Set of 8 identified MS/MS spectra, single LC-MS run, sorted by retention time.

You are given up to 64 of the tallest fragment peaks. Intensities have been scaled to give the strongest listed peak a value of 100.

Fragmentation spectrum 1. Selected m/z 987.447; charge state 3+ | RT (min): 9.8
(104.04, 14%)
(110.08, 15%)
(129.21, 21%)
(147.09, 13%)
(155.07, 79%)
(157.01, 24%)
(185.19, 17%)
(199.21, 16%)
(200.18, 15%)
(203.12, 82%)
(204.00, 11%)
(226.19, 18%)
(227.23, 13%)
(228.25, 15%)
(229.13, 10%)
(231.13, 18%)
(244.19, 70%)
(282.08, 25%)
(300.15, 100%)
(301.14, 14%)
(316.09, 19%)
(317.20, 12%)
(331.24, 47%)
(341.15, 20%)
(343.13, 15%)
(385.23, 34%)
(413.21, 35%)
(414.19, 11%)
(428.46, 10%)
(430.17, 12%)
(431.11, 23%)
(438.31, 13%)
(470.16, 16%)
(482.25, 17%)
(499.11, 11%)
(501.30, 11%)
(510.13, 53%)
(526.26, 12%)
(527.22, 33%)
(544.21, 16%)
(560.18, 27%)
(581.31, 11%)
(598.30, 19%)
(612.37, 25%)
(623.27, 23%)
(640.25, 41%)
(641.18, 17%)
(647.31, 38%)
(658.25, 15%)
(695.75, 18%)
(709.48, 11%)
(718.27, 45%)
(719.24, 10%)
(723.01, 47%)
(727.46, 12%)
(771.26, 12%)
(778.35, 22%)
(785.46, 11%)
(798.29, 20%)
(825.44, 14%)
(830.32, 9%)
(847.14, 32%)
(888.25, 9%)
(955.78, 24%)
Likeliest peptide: VMPSDLNLMADNSQPENEKEASGGDSPK [0.90]
Explained intensity: 37% | Backbone bonds with an ion: 9 of 27 | Stretches of unproven order: V1-M2, P3-Q14, P15-K19, G23-D25
What each peak is:
(104.04, 14%) [Imm-M]
(110.08, 15%) [none]
(129.21, 21%) [none]
(147.09, 13%) [y1]
(155.07, 79%) [none]
(157.01, 24%) [none]
(185.19, 17%) [none]
(199.21, 16%) [none]
(200.18, 15%) [none]
(203.12, 82%) [a2]
(204.00, 11%) [none]
(226.19, 18%) [y2-H2O]
(227.23, 13%) [none]
(228.25, 15%) [none]
(229.13, 10%) [none]
(231.13, 18%) [b2]
(244.19, 70%) [y2]
(282.08, 25%) [none]
(300.15, 100%) [a3]
(301.14, 14%) [none]
(316.09, 19%) [none]
(317.20, 12%) [none]
(331.24, 47%) [y3]
(341.15, 20%) [none]
(343.13, 15%) [none]
(385.23, 34%) [none]
(413.21, 35%) [none]
(414.19, 11%) [none]
(428.46, 10%) [none]
(430.17, 12%) [none]
(431.11, 23%) [none]
(438.31, 13%) [none]
(470.16, 16%) [none]
(482.25, 17%) [none]
(499.11, 11%) [none]
(501.30, 11%) [none]
(510.13, 53%) [none]
(526.26, 12%) [none]
(527.22, 33%) [none]
(544.21, 16%) [none]
(560.18, 27%) [y6]
(581.31, 11%) [none]
(598.30, 19%) [none]
(612.37, 25%) [none]
(623.27, 23%) [none]
(640.25, 41%) [none]
(641.18, 17%) [none]
(647.31, 38%) [y7]
(658.25, 15%) [none]
(695.75, 18%) [none]
(709.48, 11%) [none]
(718.27, 45%) [y8]
(719.24, 10%) [y8 13C]
(723.01, 47%) [y14^2]
(727.46, 12%) [none]
(771.26, 12%) [none]
(778.35, 22%) [none]
(785.46, 11%) [none]
(798.29, 20%) [none]
(825.44, 14%) [none]
(830.32, 9%) [y16^2 or y9-NH3]
(847.14, 32%) [y9]
(888.25, 9%) [none]
(955.78, 24%) [none]

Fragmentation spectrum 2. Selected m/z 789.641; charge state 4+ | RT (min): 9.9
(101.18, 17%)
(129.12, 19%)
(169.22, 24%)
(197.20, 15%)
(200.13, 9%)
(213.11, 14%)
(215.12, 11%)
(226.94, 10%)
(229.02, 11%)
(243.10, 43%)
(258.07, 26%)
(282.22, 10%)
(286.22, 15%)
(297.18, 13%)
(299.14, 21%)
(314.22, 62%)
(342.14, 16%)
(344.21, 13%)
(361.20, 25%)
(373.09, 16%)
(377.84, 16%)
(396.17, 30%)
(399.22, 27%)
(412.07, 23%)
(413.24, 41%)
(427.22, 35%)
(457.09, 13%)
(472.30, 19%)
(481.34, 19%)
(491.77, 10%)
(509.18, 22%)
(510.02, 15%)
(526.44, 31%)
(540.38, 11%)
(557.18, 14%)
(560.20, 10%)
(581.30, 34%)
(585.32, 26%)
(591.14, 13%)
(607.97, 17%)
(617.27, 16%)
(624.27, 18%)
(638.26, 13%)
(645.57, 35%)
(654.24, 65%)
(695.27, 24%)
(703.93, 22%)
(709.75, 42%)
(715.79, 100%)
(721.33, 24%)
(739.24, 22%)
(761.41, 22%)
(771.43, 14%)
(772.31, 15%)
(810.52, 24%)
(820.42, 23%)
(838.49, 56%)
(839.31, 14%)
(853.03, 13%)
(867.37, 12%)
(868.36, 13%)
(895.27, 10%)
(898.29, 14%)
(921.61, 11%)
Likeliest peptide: GGQAIVEDQIPPSNLETVPVENNHGFHEK [0.99]
Explained intensity: 40% | Backbone bonds with an ion: 12 of 28 | Stretches of unproven order: G1-Q3, E7-I10, P11-V18, P19-E21, H27-K29
What each peak is:
(101.18, 17%) [none]
(129.12, 19%) [y1-H2O]
(169.22, 24%) [none]
(197.20, 15%) [none]
(200.13, 9%) [none]
(213.11, 14%) [none]
(215.12, 11%) [a3]
(226.94, 10%) [none]
(229.02, 11%) [none]
(243.10, 43%) [b3]
(258.07, 26%) [none]
(282.22, 10%) [none]
(286.22, 15%) [a4]
(297.18, 13%) [b4-NH3]
(299.14, 21%) [none]
(314.22, 62%) [b4]
(342.14, 16%) [none]
(344.21, 13%) [none]
(361.20, 25%) [none]
(373.09, 16%) [none]
(377.84, 16%) [y6^2]
(396.17, 30%) [y3-NH3]
(399.22, 27%) [a5]
(412.07, 23%) [none]
(413.24, 41%) [y3]
(427.22, 35%) [b5]
(457.09, 13%) [none]
(472.30, 19%) [none]
(481.34, 19%) [none]
(491.77, 10%) [y8^2]
(509.18, 22%) [none]
(510.02, 15%) [none]
(526.44, 31%) [b6]
(540.38, 11%) [none]
(557.18, 14%) [none]
(560.20, 10%) [y4]
(581.30, 34%) [none]
(585.32, 26%) [none]
(591.14, 13%) [none]
(607.97, 17%) [none]
(617.27, 16%) [y5]
(624.27, 18%) [none]
(638.26, 13%) [none]
(645.57, 35%) [none]
(654.24, 65%) [y11^2]
(695.27, 24%) [none]
(703.93, 22%) [b14^2 or y12^2]
(709.75, 42%) [none]
(715.79, 100%) [y19^3]
(721.33, 24%) [none]
(739.24, 22%) [none]
(761.41, 22%) [none]
(771.43, 14%) [none]
(772.31, 15%) [none]
(810.52, 24%) [none]
(820.42, 23%) [none]
(838.49, 56%) [none]
(839.31, 14%) [none]
(853.03, 13%) [none]
(867.37, 12%) [none]
(868.36, 13%) [y7]
(895.27, 10%) [none]
(898.29, 14%) [none]
(921.61, 11%) [none]

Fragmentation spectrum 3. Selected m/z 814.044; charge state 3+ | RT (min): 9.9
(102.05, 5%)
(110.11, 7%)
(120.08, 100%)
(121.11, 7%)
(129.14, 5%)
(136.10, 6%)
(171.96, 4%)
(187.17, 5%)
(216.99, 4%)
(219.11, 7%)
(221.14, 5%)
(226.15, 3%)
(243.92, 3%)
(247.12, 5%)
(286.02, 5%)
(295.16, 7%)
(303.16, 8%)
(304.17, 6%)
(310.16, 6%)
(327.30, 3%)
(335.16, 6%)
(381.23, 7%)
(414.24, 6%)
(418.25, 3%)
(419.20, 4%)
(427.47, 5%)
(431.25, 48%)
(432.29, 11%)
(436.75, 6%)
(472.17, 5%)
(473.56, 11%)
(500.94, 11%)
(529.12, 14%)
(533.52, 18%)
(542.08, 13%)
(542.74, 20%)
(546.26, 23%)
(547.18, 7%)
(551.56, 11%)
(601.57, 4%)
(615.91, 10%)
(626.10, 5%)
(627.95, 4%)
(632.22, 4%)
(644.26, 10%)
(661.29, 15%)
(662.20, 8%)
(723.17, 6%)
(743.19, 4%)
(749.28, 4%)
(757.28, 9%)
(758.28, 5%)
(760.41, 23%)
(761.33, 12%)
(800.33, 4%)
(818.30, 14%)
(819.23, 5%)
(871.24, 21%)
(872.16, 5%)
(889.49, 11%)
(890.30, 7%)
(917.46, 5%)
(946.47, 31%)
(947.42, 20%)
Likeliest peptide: NGYHGDLNETFFVGEVDDGARK [0.99]
Explained intensity: 66% | Backbone bonds with an ion: 16 of 21 | Stretches of unproven order: N1-G2, F11-V13, G19-A20, R21-K22
What each peak is:
(102.05, 5%) [none]
(110.11, 7%) [Imm-H]
(120.08, 100%) [Imm-F]
(121.11, 7%) [none]
(129.14, 5%) [none]
(136.10, 6%) [Imm-Y]
(171.96, 4%) [b2]
(187.17, 5%) [none]
(216.99, 4%) [none]
(219.11, 7%) [none]
(221.14, 5%) [none]
(226.15, 3%) [none]
(243.92, 3%) [none]
(247.12, 5%) [none]
(286.02, 5%) [none]
(295.16, 7%) [none]
(303.16, 8%) [y2]
(304.17, 6%) [none]
(310.16, 6%) [none]
(327.30, 3%) [none]
(335.16, 6%) [b3]
(381.23, 7%) [none]
(414.24, 6%) [y4-NH3]
(418.25, 3%) [none]
(419.20, 4%) [none]
(427.47, 5%) [none]
(431.25, 48%) [y4]
(432.29, 11%) [y4 13C]
(436.75, 6%) [none]
(472.17, 5%) [b4]
(473.56, 11%) [none]
(500.94, 11%) [b9^2]
(529.12, 14%) [b5]
(533.52, 18%) [none]
(542.08, 13%) [none]
(542.74, 20%) [none]
(546.26, 23%) [y5]
(547.18, 7%) [y5 13C]
(551.56, 11%) [b10^2]
(601.57, 4%) [none]
(615.91, 10%) [b11-H2O^2]
(626.10, 5%) [none]
(627.95, 4%) [none]
(632.22, 4%) [none]
(644.26, 10%) [b6]
(661.29, 15%) [y6]
(662.20, 8%) [y6 13C]
(723.17, 6%) [none]
(743.19, 4%) [none]
(749.28, 4%) [none]
(757.28, 9%) [b7]
(758.28, 5%) [b7 13C]
(760.41, 23%) [y7]
(761.33, 12%) [y7 13C]
(800.33, 4%) [none]
(818.30, 14%) [none]
(819.23, 5%) [none]
(871.24, 21%) [b8]
(872.16, 5%) [b8 13C]
(889.49, 11%) [y8]
(890.30, 7%) [none]
(917.46, 5%) [none]
(946.47, 31%) [y9]
(947.42, 20%) [y9 13C]

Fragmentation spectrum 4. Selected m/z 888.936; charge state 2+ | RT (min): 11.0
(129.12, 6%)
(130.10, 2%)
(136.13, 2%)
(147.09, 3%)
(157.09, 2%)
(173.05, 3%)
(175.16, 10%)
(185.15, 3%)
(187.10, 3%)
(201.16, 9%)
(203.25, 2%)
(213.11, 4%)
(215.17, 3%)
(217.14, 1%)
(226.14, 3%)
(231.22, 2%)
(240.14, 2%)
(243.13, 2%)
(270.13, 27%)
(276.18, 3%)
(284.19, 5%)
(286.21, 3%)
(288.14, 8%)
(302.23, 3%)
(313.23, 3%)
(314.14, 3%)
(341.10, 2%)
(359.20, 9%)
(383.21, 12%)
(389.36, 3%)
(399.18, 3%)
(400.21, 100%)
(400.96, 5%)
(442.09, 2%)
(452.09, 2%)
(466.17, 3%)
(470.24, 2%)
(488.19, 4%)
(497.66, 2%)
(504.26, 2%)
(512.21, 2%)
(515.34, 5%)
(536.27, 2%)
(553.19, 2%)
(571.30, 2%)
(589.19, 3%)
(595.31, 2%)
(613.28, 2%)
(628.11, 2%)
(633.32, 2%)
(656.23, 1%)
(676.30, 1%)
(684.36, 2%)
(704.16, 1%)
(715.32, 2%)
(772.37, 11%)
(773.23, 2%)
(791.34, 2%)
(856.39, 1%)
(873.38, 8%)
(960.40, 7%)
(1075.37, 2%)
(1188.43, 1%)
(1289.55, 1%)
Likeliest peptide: SSLAETLDSTGSLDPQR [0.99]
Explained intensity: 66% | Backbone bonds with an ion: 10 of 16 | Stretches of unproven order: S1-L3, L7-D8, S12-L13, P15-R17
What each peak is:
(129.12, 6%) [none]
(130.10, 2%) [none]
(136.13, 2%) [none]
(147.09, 3%) [a2]
(157.09, 2%) [none]
(173.05, 3%) [none]
(175.16, 10%) [y1 or b2]
(185.15, 3%) [none]
(187.10, 3%) [none]
(201.16, 9%) [none]
(203.25, 2%) [none]
(213.11, 4%) [none]
(215.17, 3%) [none]
(217.14, 1%) [none]
(226.14, 3%) [none]
(231.22, 2%) [none]
(240.14, 2%) [none]
(243.13, 2%) [none]
(270.13, 27%) [b3-H2O]
(276.18, 3%) [none]
(284.19, 5%) [none]
(286.21, 3%) [y2-NH3]
(288.14, 8%) [b3]
(302.23, 3%) [none]
(313.23, 3%) [none]
(314.14, 3%) [none]
(341.10, 2%) [b4-H2O]
(359.20, 9%) [b4]
(383.21, 12%) [y3-NH3]
(389.36, 3%) [none]
(399.18, 3%) [none]
(400.21, 100%) [y3]
(400.96, 5%) [none]
(442.09, 2%) [none]
(452.09, 2%) [none]
(466.17, 3%) [none]
(470.24, 2%) [b5-H2O]
(488.19, 4%) [b5]
(497.66, 2%) [none]
(504.26, 2%) [none]
(512.21, 2%) [none]
(515.34, 5%) [y4]
(536.27, 2%) [none]
(553.19, 2%) [none]
(571.30, 2%) [b6-H2O]
(589.19, 3%) [b6]
(595.31, 2%) [none]
(613.28, 2%) [none]
(628.11, 2%) [none]
(633.32, 2%) [none]
(656.23, 1%) [none]
(676.30, 1%) [none]
(684.36, 2%) [b7-H2O]
(704.16, 1%) [none]
(715.32, 2%) [y6]
(772.37, 11%) [y7]
(773.23, 2%) [y7 13C]
(791.34, 2%) [none]
(856.39, 1%) [none]
(873.38, 8%) [y8]
(960.40, 7%) [y9]
(1075.37, 2%) [none]
(1188.43, 1%) [none]
(1289.55, 1%) [none]

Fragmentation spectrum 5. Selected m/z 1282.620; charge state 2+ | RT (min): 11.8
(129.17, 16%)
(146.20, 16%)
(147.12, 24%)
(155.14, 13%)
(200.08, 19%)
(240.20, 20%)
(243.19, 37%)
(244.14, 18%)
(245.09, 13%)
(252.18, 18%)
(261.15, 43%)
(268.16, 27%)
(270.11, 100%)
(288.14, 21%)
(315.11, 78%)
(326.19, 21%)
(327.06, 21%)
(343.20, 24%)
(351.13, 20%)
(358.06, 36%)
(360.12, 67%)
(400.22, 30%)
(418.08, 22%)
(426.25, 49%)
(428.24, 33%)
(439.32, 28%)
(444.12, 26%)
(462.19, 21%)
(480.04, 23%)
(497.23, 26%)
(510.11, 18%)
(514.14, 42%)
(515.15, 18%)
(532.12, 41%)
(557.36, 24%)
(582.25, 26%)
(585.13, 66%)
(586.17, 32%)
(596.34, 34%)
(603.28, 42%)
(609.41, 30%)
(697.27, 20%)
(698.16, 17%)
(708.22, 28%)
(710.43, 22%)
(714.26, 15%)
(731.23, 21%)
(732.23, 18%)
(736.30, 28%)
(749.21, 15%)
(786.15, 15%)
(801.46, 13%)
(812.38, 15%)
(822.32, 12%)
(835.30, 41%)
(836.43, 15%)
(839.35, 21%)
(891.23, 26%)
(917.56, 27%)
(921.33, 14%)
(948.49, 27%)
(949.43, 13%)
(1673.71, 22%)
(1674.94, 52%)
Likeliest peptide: SSIEDAQC[+57.0215]PGLPDLIEENHVVNK [0.99]
Explained intensity: 43% | Backbone bonds with an ion: 10 of 22 | Stretches of unproven order: S1-I3, E4-D5, P9-E16, H19-V20, N22-K23
What each peak is:
(129.17, 16%) [y1-H2O]
(146.20, 16%) [none]
(147.12, 24%) [y1 or a2]
(155.14, 13%) [none]
(200.08, 19%) [none]
(240.20, 20%) [none]
(243.19, 37%) [y2-H2O]
(244.14, 18%) [none]
(245.09, 13%) [none]
(252.18, 18%) [none]
(261.15, 43%) [y2]
(268.16, 27%) [none]
(270.11, 100%) [b3-H2O]
(288.14, 21%) [b3]
(315.11, 78%) [none]
(326.19, 21%) [none]
(327.06, 21%) [none]
(343.20, 24%) [y3-NH3]
(351.13, 20%) [none]
(358.06, 36%) [none]
(360.12, 67%) [y3]
(400.22, 30%) [none]
(418.08, 22%) [none]
(426.25, 49%) [none]
(428.24, 33%) [none]
(439.32, 28%) [none]
(444.12, 26%) [none]
(462.19, 21%) [none]
(480.04, 23%) [none]
(497.23, 26%) [none]
(510.11, 18%) [none]
(514.14, 42%) [b5-H2O]
(515.15, 18%) [b5-H2O 13C]
(532.12, 41%) [b5]
(557.36, 24%) [none]
(582.25, 26%) [none]
(585.13, 66%) [b6-H2O]
(586.17, 32%) [b6-H2O 13C]
(596.34, 34%) [y5]
(603.28, 42%) [b6]
(609.41, 30%) [none]
(697.27, 20%) [none]
(698.16, 17%) [none]
(708.22, 28%) [none]
(710.43, 22%) [y6]
(714.26, 15%) [b7-NH3]
(731.23, 21%) [b7]
(732.23, 18%) [none]
(736.30, 28%) [none]
(749.21, 15%) [none]
(786.15, 15%) [none]
(801.46, 13%) [none]
(812.38, 15%) [none]
(822.32, 12%) [y7-NH3]
(835.30, 41%) [none]
(836.43, 15%) [none]
(839.35, 21%) [y7]
(891.23, 26%) [b8]
(917.56, 27%) [y16^2]
(921.33, 14%) [none]
(948.49, 27%) [none]
(949.43, 13%) [none]
(1673.71, 22%) [y15]
(1674.94, 52%) [none]

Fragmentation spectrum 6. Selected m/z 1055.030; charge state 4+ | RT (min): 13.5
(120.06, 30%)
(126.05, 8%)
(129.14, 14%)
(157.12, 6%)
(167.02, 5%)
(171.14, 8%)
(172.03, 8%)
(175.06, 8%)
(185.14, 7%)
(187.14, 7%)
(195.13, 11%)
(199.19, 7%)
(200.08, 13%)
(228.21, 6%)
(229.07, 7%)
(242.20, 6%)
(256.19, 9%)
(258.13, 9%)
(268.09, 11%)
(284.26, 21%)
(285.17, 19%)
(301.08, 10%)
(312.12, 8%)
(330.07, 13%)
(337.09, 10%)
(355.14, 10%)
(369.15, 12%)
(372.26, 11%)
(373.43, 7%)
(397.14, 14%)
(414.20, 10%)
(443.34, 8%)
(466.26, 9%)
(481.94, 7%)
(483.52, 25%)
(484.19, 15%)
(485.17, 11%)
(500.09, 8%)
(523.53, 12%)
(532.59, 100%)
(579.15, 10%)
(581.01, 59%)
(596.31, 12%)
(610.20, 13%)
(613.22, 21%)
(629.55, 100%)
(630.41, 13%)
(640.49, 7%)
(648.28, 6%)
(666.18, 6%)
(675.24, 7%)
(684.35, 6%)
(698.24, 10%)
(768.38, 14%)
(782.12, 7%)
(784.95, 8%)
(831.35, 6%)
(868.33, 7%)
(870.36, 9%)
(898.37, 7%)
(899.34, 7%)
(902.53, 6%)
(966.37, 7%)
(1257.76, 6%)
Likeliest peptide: INGEAQPWLSTSTEGLKIPMTPTSSFVSPPPPTASPHSNR [0.90]
Explained intensity: 50% | Backbone bonds with an ion: 10 of 39 | Stretches of unproven order: I1-N2, G3-E4, A5-Q6, P7-S28, P32-T33, A34-S35, P36-N39
What each peak is:
(120.06, 30%) [Imm-F]
(126.05, 8%) [none]
(129.14, 14%) [none]
(157.12, 6%) [y1-H2O]
(167.02, 5%) [none]
(171.14, 8%) [none]
(172.03, 8%) [none]
(175.06, 8%) [y1]
(185.14, 7%) [none]
(187.14, 7%) [none]
(195.13, 11%) [none]
(199.19, 7%) [none]
(200.08, 13%) [a2]
(228.21, 6%) [b2]
(229.07, 7%) [none]
(242.20, 6%) [none]
(256.19, 9%) [none]
(258.13, 9%) [none]
(268.09, 11%) [b3-NH3]
(284.26, 21%) [none]
(285.17, 19%) [none]
(301.08, 10%) [none]
(312.12, 8%) [none]
(330.07, 13%) [none]
(337.09, 10%) [none]
(355.14, 10%) [none]
(369.15, 12%) [none]
(372.26, 11%) [none]
(373.43, 7%) [none]
(397.14, 14%) [b4-NH3]
(414.20, 10%) [b4]
(443.34, 8%) [none]
(466.26, 9%) [none]
(481.94, 7%) [none]
(483.52, 25%) [none]
(484.19, 15%) [none]
(485.17, 11%) [none]
(500.09, 8%) [none]
(523.53, 12%) [none]
(532.59, 100%) [y10^2]
(579.15, 10%) [none]
(581.01, 59%) [y11^2]
(596.31, 12%) [b6-NH3]
(610.20, 13%) [y5]
(613.22, 21%) [b6]
(629.55, 100%) [y12^2]
(630.41, 13%) [none]
(640.49, 7%) [none]
(648.28, 6%) [none]
(666.18, 6%) [none]
(675.24, 7%) [none]
(684.35, 6%) [none]
(698.24, 10%) [none]
(768.38, 14%) [y7]
(782.12, 7%) [none]
(784.95, 8%) [none]
(831.35, 6%) [none]
(868.33, 7%) [a8]
(870.36, 9%) [none]
(898.37, 7%) [none]
(899.34, 7%) [none]
(902.53, 6%) [none]
(966.37, 7%) [y9]
(1257.76, 6%) [y12]

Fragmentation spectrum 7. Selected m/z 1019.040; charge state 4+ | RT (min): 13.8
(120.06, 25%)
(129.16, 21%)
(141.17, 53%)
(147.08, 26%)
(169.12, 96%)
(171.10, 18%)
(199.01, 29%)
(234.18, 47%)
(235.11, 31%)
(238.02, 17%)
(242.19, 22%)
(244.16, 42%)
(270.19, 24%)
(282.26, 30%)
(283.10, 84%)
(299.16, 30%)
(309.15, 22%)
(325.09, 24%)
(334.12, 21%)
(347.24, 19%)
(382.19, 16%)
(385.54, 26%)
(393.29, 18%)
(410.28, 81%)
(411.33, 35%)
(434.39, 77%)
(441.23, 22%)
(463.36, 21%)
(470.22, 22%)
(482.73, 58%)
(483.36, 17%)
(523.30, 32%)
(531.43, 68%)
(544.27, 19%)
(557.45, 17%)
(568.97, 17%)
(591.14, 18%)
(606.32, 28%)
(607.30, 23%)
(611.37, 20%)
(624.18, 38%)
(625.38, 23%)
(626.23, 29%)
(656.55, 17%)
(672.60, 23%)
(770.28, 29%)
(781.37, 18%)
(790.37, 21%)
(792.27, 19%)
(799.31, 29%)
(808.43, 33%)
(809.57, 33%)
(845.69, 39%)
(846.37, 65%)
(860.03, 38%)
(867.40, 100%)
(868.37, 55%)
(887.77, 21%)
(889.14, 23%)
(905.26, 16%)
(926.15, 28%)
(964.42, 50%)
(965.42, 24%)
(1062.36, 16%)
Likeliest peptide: IRKPSLLYEGFESPTMASVPALQLTPANPPPPEVSNPK [0.90]
Explained intensity: 34% | Backbone bonds with an ion: 11 of 37 | Stretches of unproven order: I1-R2, K3-L7, Y8-P14, M16-N28, P32-E33, V34-N36
What each peak is:
(120.06, 25%) [Imm-F]
(129.16, 21%) [none]
(141.17, 53%) [none]
(147.08, 26%) [y1]
(169.12, 96%) [none]
(171.10, 18%) [none]
(199.01, 29%) [none]
(234.18, 47%) [none]
(235.11, 31%) [none]
(238.02, 17%) [none]
(242.19, 22%) [a2]
(244.16, 42%) [y2]
(270.19, 24%) [b2]
(282.26, 30%) [none]
(283.10, 84%) [none]
(299.16, 30%) [none]
(309.15, 22%) [none]
(325.09, 24%) [none]
(334.12, 21%) [none]
(347.24, 19%) [none]
(382.19, 16%) [none]
(385.54, 26%) [none]
(393.29, 18%) [none]
(410.28, 81%) [none]
(411.33, 35%) [none]
(434.39, 77%) [y8^2]
(441.23, 22%) [none]
(463.36, 21%) [none]
(470.22, 22%) [none]
(482.73, 58%) [y9^2]
(483.36, 17%) [none]
(523.30, 32%) [none]
(531.43, 68%) [y10^2]
(544.27, 19%) [y5]
(557.45, 17%) [none]
(568.97, 17%) [none]
(591.14, 18%) [none]
(606.32, 28%) [none]
(607.30, 23%) [none]
(611.37, 20%) [none]
(624.18, 38%) [none]
(625.38, 23%) [none]
(626.23, 29%) [none]
(656.55, 17%) [none]
(672.60, 23%) [none]
(770.28, 29%) [y7]
(781.37, 18%) [none]
(790.37, 21%) [none]
(792.27, 19%) [none]
(799.31, 29%) [none]
(808.43, 33%) [b7]
(809.57, 33%) [b14^2]
(845.69, 39%) [none]
(846.37, 65%) [none]
(860.03, 38%) [b15^2]
(867.40, 100%) [y8]
(868.37, 55%) [y8 13C]
(887.77, 21%) [none]
(889.14, 23%) [none]
(905.26, 16%) [none]
(926.15, 28%) [none]
(964.42, 50%) [y9]
(965.42, 24%) [y9 13C]
(1062.36, 16%) [none]

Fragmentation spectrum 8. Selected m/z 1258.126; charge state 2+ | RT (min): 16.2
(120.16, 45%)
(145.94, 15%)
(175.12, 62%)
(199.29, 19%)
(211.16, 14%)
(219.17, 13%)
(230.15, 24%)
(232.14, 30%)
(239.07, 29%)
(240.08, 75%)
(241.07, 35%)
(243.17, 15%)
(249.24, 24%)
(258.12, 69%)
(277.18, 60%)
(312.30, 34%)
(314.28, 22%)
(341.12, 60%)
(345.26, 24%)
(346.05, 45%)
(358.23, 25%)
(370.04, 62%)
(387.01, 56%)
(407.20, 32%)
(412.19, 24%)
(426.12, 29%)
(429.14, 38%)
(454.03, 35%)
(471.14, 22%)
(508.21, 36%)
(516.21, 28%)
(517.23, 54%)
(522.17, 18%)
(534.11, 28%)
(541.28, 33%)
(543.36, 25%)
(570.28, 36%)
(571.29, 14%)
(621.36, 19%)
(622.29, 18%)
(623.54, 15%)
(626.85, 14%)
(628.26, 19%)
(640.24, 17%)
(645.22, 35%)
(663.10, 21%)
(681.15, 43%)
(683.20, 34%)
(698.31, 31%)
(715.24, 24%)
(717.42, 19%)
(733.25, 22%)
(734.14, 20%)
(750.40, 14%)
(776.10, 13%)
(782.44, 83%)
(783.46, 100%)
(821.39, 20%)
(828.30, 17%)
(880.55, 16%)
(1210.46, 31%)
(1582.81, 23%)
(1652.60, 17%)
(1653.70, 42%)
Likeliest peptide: QQTLSSAFADSLC[+57.0215]PSTSLLYLGR [0.99]
Explained intensity: 31% | Backbone bonds with an ion: 10 of 22 | Stretches of unproven order: Q1-T3, A7-F8, A9-T16, S17-L18
What each peak is:
(120.16, 45%) [Imm-F]
(145.94, 15%) [none]
(175.12, 62%) [y1]
(199.29, 19%) [none]
(211.16, 14%) [none]
(219.17, 13%) [none]
(230.15, 24%) [none]
(232.14, 30%) [y2]
(239.07, 29%) [b2-H2O]
(240.08, 75%) [b2-NH3]
(241.07, 35%) [none]
(243.17, 15%) [none]
(249.24, 24%) [none]
(258.12, 69%) [none]
(277.18, 60%) [none]
(312.30, 34%) [none]
(314.28, 22%) [none]
(341.12, 60%) [b3-NH3]
(345.26, 24%) [y3]
(346.05, 45%) [none]
(358.23, 25%) [b3]
(370.04, 62%) [none]
(387.01, 56%) [none]
(407.20, 32%) [none]
(412.19, 24%) [none]
(426.12, 29%) [none]
(429.14, 38%) [none]
(454.03, 35%) [b4-NH3]
(471.14, 22%) [b4]
(508.21, 36%) [y4]
(516.21, 28%) [none]
(517.23, 54%) [none]
(522.17, 18%) [none]
(534.11, 28%) [none]
(541.28, 33%) [b5-NH3]
(543.36, 25%) [none]
(570.28, 36%) [none]
(571.29, 14%) [none]
(621.36, 19%) [y5]
(622.29, 18%) [none]
(623.54, 15%) [none]
(626.85, 14%) [none]
(628.26, 19%) [b6-NH3]
(640.24, 17%) [none]
(645.22, 35%) [b6]
(663.10, 21%) [none]
(681.15, 43%) [none]
(683.20, 34%) [none]
(698.31, 31%) [b7-H2O]
(715.24, 24%) [none]
(717.42, 19%) [y6-NH3]
(733.25, 22%) [none]
(734.14, 20%) [none]
(750.40, 14%) [none]
(776.10, 13%) [none]
(782.44, 83%) [none]
(783.46, 100%) [none]
(821.39, 20%) [y7]
(828.30, 17%) [none]
(880.55, 16%) [none]
(1210.46, 31%) [none]
(1582.81, 23%) [none]
(1652.60, 17%) [y15]
(1653.70, 42%) [none]

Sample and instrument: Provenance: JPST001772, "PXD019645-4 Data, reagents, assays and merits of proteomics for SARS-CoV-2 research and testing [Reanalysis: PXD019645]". Spectral libraries for DIA and PRM assays of viral proteins were also generated. The sample was digested using trypsin. Spectra from Orbitrap Fusion Lumos. Fragment m/z values are accurate only to about 0.5.